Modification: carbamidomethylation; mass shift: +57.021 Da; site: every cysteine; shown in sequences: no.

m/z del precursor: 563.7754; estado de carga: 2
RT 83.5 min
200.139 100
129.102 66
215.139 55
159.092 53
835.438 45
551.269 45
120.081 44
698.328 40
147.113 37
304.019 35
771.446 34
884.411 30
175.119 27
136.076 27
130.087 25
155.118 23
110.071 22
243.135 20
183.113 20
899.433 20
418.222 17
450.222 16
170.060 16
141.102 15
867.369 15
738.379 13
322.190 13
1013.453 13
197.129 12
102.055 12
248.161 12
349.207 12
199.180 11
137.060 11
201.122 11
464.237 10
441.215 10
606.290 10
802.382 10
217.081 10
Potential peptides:
1. LEWFSDTTK: 0.99
Modifications: none; Elemental formula: C52H75N11O17; Monoisotopic mass: 1125.5342 Da; Explained intensity: 47%; Backbone bonds with an ion: 8 of 8; Protein match: Outer membrane protein (HCBAA847_1840, A0AAI8QHQ9); Protein's organism: Helicobacter cinaedi; Observed mass: 1125.536 Da; Stretches of unproven order: none
Peak assignments:
102.055: imm E
120.081: imm F
129.102: y1-18
130.087: y1-17
147.113: y1
159.092: imm W
215.139: a2
243.135: b2
248.161: y2
349.207: y3
464.237: y4
551.269: y5
698.328: y6
884.411: y7
1013.453: y8

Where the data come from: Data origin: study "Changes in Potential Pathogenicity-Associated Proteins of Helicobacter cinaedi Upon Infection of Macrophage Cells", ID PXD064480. Organism: Helicobacter cinaedi CCUG 18818 = ATCC BAA-847. Sample details: strain: ATCC BAA-847. Cleavage enzyme: trypsin. The instrument in this experiment was Q Exactive HF.